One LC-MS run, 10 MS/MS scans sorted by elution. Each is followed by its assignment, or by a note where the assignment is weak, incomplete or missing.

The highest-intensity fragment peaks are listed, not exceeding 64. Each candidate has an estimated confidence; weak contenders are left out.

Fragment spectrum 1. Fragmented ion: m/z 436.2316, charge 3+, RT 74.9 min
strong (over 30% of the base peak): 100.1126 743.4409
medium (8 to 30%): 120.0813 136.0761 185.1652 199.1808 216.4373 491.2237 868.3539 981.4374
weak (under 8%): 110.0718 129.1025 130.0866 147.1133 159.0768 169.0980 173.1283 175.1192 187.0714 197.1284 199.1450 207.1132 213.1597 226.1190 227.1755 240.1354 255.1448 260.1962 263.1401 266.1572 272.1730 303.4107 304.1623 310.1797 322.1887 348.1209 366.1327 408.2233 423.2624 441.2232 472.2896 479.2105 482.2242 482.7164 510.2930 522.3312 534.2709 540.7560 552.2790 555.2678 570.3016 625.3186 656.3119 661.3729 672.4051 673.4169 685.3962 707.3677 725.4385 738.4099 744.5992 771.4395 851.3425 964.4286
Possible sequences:
- ILVLD[Dehydrated]DTNHER (uncertain, 45%)
- ILVLDD[Dehydrated]TNHER (uncertain, 40%)
Neutral mass: 1305.673 Da
Peak labels, assuming the first:
* 199.1808 = a2
* 981.4374 = y8
* 868.3539 = y7
* 491.2237 = y8++
* 175.1192 = y1
* 540.7560 = y9++
* 227.1755 = b2
* 110.0718 = imm. H
* 555.2678 = y4
* 423.2624 = int. LVLD[Dehydrated]
* 441.2232 = y3
* 304.1623 = y2
* 656.3119 = y5

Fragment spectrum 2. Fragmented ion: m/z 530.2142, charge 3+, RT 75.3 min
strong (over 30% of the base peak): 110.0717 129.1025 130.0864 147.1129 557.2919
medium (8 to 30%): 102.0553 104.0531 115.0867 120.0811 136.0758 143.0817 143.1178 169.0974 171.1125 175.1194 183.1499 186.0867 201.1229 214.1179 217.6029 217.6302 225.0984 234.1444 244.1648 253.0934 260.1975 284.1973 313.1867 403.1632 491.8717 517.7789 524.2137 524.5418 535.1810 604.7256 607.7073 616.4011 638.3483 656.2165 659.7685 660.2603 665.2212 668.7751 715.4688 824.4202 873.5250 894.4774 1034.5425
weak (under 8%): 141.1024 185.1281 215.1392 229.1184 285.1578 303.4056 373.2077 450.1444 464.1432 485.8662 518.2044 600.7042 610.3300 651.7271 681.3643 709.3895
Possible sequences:
- DHSYQEEAAMELK with a calcium ion in place of two protons (+37.947 Da) (unlocalised) (probable, 90%)
Neutral mass: 1587.621 Da
Peak labels:
* 129.1025 = y1-H2O
* 147.1129 = y1
* 130.0864 = y1-NH3
* 110.0717 = imm. H
* 260.1975 = y2
* 136.0758 = imm. Y
* 253.0934 = b2
* 665.2212 = b11++
* 668.7751 = y11++
* 102.0553 = imm. E
* 524.5418 = precursor-NH3+++
* 225.0984 = a2
* 104.0531 = imm. M
* 535.1810 = b9++
* 660.2603 = y11-NH3++
* 524.2137 = precursor-H2O+++
* 659.7685 = y11-H2O++
* 656.2165 = b11-H2O++
* 403.1632 = int. EAAM
* 491.8717 = y12+++
* 464.1432 = b7++
* 600.7042 = b10++

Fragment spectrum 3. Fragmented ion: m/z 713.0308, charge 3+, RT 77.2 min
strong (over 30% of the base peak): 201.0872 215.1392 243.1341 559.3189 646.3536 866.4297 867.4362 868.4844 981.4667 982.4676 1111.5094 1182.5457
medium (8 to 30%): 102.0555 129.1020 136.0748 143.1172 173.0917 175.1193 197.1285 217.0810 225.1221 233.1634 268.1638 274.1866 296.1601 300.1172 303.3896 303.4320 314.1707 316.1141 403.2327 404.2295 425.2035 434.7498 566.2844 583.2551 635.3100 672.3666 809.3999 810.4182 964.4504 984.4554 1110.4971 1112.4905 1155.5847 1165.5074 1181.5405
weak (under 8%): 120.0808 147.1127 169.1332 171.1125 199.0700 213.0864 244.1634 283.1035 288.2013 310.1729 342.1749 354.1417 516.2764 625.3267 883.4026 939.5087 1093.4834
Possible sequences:
- VAD[Dehydrated]GQISTEVSEAPVANDKPK (outside chance, 30%)
Neutral mass: 2136.071 Da
Peak labels:
* 982.4676 = b10
* 868.4844 = y8
* 102.0555 = imm. E
* 672.3666 = y6
* 1181.5405 = b12-NH3
* 434.7498 = y8++
* 129.1020 = y1-H2O
* 1155.5847 = y11
* 635.3100 = b7-H2O
* 143.1172 = a2
* 566.2844 = b6
* 964.4504 = b10-H2O
* 883.4026 = b9
* 171.1125 = b2
* 244.1634 = y2
* 939.5087 = y9
* 147.1127 = y1

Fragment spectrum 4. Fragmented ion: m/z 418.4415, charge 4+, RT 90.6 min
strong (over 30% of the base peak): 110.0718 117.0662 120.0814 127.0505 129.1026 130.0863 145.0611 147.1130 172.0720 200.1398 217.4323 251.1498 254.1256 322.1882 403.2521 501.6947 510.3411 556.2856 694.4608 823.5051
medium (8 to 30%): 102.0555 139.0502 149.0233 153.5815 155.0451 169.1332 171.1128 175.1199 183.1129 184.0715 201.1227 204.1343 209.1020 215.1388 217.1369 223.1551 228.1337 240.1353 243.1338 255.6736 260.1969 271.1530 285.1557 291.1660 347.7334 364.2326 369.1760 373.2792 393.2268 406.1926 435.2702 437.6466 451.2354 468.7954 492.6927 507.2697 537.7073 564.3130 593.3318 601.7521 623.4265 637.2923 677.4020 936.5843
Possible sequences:
- NRPTSISWDGLDSGK with a calcium ion in place of two protons (+37.947 Da) (unlocalised) (probable, 90%)
Neutral mass: 1669.737 Da
Peak labels:
* 147.1130 = y1
* 129.1026 = y1-H2O
* 501.6947 = y9++
* 130.0863 = y1-NH3
* 254.1256 = b2-NH3
* 556.2856 = b5
* 451.2354 = b4-H2O
* 492.6927 = y9-H2O++
* 271.1530 = b2
* 291.1660 = y3
* 601.7521 = y11++
* 204.1343 = y2
* 406.1926 = y4

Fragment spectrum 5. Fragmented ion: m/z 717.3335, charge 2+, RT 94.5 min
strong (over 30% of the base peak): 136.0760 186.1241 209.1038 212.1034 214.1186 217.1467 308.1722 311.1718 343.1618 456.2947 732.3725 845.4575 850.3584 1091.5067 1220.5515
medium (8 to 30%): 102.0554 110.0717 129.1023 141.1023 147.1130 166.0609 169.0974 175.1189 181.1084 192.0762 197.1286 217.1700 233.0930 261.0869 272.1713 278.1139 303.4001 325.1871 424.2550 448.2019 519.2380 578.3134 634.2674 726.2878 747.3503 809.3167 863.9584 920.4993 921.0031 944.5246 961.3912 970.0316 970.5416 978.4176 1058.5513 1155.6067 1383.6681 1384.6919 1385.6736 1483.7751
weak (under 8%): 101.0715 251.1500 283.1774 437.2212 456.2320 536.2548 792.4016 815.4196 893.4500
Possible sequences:
- NVELQCLDADDAK (secure, 99%)
PTMs: none; Calculated monoisotopic mass: 1432.6504 Da; Neutral mass: 1432.652 Da
Peak labels:
* 186.1241 = a2
* 214.1186 = b2
* 343.1618 = b3
* 1220.5515 = y11
* 850.3584 = y8
* 1091.5067 = y10
* 978.4176 = y9
* 961.3912 = y9-NH3
* 634.2674 = y6
* 129.1023 = y1-H2O
* 102.0554 = imm. E
* 147.1130 = y1
* 519.2380 = y5
* 747.3503 = y7
* 448.2019 = y4
* 101.0715 = imm. Q

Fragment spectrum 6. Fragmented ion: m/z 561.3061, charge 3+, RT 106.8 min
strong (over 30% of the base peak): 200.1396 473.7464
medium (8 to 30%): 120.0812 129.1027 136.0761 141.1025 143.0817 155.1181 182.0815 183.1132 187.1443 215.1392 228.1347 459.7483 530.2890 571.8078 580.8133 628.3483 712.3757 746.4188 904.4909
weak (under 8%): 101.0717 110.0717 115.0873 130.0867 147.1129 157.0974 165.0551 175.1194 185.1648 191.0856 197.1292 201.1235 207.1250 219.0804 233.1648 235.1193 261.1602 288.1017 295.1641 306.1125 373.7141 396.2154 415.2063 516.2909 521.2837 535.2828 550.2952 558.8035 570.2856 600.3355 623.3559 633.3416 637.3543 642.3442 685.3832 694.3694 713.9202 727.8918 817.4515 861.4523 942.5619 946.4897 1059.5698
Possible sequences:
- NIGSNRPLSPHITIY (favoured, 65%)
Neutral mass: 1680.896 Da
Peak labels:
* 200.1396 = a2
* 182.0815 = y1
* 228.1347 = b2
* 136.0761 = imm. Y
* 628.3483 = y5-H2O
* 110.0717 = imm. H
* 727.8918 = y13++
* 295.1641 = y2
* 685.3832 = b13-H2O++
* 415.2063 = int. GSNR
* 642.3442 = b6
* 694.3694 = b13++
* 396.2154 = y3

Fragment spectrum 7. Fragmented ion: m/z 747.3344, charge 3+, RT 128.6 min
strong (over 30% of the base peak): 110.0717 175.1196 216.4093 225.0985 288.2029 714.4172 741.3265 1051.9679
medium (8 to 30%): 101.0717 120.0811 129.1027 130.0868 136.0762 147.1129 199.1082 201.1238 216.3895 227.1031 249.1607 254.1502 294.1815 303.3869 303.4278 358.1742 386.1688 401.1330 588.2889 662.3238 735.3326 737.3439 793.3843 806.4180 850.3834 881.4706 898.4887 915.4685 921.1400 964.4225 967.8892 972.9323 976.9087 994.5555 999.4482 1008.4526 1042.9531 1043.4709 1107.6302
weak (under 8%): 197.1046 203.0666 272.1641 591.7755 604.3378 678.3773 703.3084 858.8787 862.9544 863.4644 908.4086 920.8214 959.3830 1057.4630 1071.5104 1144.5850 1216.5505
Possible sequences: no reliable match
Neutral mass: 2238.981 Da

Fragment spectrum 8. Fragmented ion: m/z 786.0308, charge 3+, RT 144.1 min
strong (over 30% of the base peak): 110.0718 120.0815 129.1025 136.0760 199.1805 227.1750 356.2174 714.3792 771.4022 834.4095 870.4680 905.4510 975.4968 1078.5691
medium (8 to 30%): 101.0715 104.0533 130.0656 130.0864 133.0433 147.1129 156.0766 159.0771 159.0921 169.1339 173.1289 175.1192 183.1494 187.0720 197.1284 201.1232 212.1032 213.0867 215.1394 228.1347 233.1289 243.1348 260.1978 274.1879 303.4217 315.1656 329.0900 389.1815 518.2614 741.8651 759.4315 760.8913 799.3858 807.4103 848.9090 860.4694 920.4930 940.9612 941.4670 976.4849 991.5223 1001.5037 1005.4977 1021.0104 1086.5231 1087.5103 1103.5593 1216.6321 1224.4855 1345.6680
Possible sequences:
- EGC[Carbamidomethyl]EAIVDTGTSLMVGPVDEVR with a sodium ion in place of a proton (+21.982 Da) (unlocalised) (probable, 90%)
Neutral mass: 2355.071 Da
Peak labels:
* 771.4022 = y7
* 870.4680 = y8
* 714.3792 = y6
* 905.4510 = y17++
* 1001.5037 = y9
* 104.0533 = imm. M
* 848.9090 = y16++
* 329.0900 = b3-H2O
* 175.1192 = y1
* 274.1879 = y2
* 133.0433 = imm. C(cam)
* 518.2614 = y4
* 1224.4855 = b12-H2O
* 799.3858 = y15++
* 1005.4977 = y19++
* 159.0771 = a2
* 187.0720 = b2

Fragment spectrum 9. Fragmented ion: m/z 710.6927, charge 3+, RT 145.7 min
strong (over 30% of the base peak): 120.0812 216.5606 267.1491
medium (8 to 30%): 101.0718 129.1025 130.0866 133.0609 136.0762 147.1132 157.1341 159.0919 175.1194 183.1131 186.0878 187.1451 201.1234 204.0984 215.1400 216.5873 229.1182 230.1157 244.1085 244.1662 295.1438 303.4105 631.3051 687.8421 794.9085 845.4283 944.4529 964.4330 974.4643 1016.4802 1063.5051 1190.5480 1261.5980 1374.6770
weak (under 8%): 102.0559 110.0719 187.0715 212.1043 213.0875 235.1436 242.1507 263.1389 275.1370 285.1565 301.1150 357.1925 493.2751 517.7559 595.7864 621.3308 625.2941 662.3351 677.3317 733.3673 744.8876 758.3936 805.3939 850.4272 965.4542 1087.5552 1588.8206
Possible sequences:
- IDGQQTIIACIESHQFQAK (secure, 99%)
PTMs: none; Calculated monoisotopic mass: 2129.0575 Da; Neutral mass: 2129.056 Da
Peak labels:
* 120.0812 = imm. F
* 129.1025 = y1-H2O
* 201.1234 = a2
* 229.1182 = b2
* 1261.5980 = y11
* 215.1400 = int. TI
* 687.8421 = y12++
* 1374.6770 = y12
* 1190.5480 = y10
* 147.1132 = y1
* 187.1451 = int. TI-CO
* 974.4643 = y8
* 845.4283 = y7
* 186.0878 = int. GQ
* 101.0718 = imm. Q
* 631.3051 = y11++
* 130.0866 = y1-NH3
* 794.9085 = y14++
* 493.2751 = y4
* 595.7864 = y10++
* 621.3308 = y5
* 301.1150 = int. DGQ
* 110.0719 = imm. H
* 758.3936 = y6
* 850.4272 = y15-NH3++
* 625.2941 = b6-H2O
* 1588.8206 = y14
* 102.0559 = imm. E
* 1087.5552 = y9

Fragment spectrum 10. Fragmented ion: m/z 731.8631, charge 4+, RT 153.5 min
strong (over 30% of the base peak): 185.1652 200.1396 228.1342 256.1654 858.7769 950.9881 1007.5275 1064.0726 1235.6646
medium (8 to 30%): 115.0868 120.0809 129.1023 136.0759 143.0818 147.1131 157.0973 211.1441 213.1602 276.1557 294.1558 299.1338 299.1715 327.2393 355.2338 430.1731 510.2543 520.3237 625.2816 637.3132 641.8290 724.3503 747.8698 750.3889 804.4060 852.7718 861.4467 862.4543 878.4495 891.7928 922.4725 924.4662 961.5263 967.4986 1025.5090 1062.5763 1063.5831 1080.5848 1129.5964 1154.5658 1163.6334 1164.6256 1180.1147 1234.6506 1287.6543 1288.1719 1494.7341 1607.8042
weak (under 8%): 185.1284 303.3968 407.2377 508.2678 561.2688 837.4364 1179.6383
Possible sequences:
- Q[Deamidated]DIGGLSPKHAPDIPDDSTDNITIFTR (outside chance, 25%)
- QDIGGLSPKHAPDIPDDSTDNITIFTR via the M+1 peak (outside chance, 5%)
Neutral mass: 2923.423 Da
Peak labels, assuming the first:
* 1494.7341 = y13
* 747.8698 = y13++
* 1080.5848 = y9
* 1063.5831 = y9-H2O isotope
* 1062.5763 = y9-H2O
* 804.4060 = y14++
* 1607.8042 = y14
* 120.0809 = imm. F
* 961.5263 = y8-H2O
* 641.8290 = y11++
* 837.4364 = y23+++

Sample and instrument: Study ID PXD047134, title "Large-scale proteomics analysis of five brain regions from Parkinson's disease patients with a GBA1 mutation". Organism of origin: Homo sapiens. Proteins were digested with trypsin. The peptide ions were fragmented by HCD; the mass spectrometer was Q Exactive HF.